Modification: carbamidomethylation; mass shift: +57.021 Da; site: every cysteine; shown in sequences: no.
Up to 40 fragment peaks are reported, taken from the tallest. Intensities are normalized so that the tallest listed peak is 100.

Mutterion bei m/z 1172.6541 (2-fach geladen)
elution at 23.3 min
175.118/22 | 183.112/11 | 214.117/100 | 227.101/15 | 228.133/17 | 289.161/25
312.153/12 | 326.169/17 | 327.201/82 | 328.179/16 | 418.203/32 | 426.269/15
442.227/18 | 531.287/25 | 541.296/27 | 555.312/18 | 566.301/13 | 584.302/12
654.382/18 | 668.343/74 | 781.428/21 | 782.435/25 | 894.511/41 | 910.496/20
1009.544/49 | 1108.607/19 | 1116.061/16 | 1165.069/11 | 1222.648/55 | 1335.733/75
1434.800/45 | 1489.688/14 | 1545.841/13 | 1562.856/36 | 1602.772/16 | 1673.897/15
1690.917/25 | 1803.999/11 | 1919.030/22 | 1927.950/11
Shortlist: {"VNIVDLQQVINVDLIHIENR": "confident"}
Chemical formula: C103H174N30O32 | Monoisotopic mass: 2343.2910 Da | Error: +1.1 ppm | Explained intensity: 82% | Cleavages seen: 18 of 19 | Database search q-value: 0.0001 | Protein match: E3 UFM1-protein ligase 1 (UFL1, O94874) | Observed mass: 2343.294 Da | Residues whose order the peaks leave open: V1-N2
Annotation: 175.118 y1 | 214.117 b2 | 228.133 int NI | 289.161 y2 | 327.201 b3 | 418.203 y3 | 426.269 b4 | 442.227 int NIVD | 531.287 y4 | 541.296 b5 | 654.382 b6 | 668.343 y5 | 781.428 y6 | 782.435 b7 | 894.511 y7 | 910.496 b8 | 1009.544 y8 | 1108.607 y9 | 1222.648 y10 | 1335.733 y11 | 1434.800 y12 | 1562.856 y13 | 1673.897 y14-NH3 | 1690.917 y14 | 1803.999 y15 | 1919.030 y16

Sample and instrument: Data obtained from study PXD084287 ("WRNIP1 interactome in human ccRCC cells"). Organism: Homo sapiens. Experimental condition: strain: 786-O; material: cell lysate immunoprecipitate; health: clear cell renal cell carcinoma; treatment: MG132; time: 6 h; extract: anti-WRNIP1 immunoprecipitation. Enzymatic digestion was performed using trypsin. Recorded with HCD fragmentation (instrument: Q Exactive HF).